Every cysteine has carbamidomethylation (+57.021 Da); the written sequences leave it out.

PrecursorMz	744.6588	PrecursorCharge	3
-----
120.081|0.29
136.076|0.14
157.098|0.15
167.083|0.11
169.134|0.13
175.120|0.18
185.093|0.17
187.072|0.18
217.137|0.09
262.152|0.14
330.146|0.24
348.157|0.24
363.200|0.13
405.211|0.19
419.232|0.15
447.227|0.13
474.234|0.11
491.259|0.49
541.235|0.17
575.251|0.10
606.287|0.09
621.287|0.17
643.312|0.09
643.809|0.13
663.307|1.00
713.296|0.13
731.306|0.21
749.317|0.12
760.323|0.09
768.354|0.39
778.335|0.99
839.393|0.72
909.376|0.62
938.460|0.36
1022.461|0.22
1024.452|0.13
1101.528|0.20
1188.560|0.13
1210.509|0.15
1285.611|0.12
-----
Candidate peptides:
1) APSATM(ox)SSFQGELMDGDQTSR | confident, 99%
Elemental formula: C89H142N26O37S2 | Theoretical neutral mass: 2230.9471 Da | Precursor error: +3.4 ppm | Intensity explained: 59% | Taxon: Homo sapiens
Marked peaks:
Imm-F 120.081
internal PS-CO 157.098
internal PS-H2O 167.083
y1 175.120
internal PS 185.093
internal GE 187.072
y2 262.152
y3 363.200
y4-NH3 474.234
y4 491.259
b6 575.251
y5 606.287
y6 663.307
b8-H2O 731.306
b8 749.317
y7-H2O 760.323
y7 778.335
y8 909.376
y9 1022.461
b10 1024.452
b12 1210.509

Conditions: organism=Homo sapiens. Fragmentation by HCD.